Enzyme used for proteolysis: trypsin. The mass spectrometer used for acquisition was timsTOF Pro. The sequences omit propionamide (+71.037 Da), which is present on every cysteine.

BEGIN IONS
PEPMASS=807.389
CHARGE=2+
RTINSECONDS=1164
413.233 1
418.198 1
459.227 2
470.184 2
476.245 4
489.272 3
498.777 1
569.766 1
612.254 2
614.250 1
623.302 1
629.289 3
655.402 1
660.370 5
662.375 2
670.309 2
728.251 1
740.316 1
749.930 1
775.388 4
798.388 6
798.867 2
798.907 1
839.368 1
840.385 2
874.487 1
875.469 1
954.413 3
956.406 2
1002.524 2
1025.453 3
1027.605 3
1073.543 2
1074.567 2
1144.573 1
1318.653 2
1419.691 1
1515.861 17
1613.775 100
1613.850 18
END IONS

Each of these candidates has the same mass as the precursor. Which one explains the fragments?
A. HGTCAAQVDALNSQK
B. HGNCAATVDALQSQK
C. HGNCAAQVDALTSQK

A, peptide HGTCAAQVDALNSQK. Matching the b and y ions to the spectrum gives 15 for A, 2 for B and 2 for C.

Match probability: 99%
Ions assigned:
476.245 → y(4)
660.370 → y(6)
775.388 → y(7)
1002.524 → y(9)
1073.543 → y(10)
1318.653 → y(12)
1419.691 → y(13)
470.184 → b(4)
612.254 → b(6)
740.316 → b(7)
839.368 → b(8)
954.413 → b(9)
1025.453 → b(10)
569.766 → b(11)²⁺
670.309 → b(13)²⁺
459.227 → y(4)-NH3
798.388 → p-H2O²⁺
798.867 → p-NH3²⁺
1613.775 → p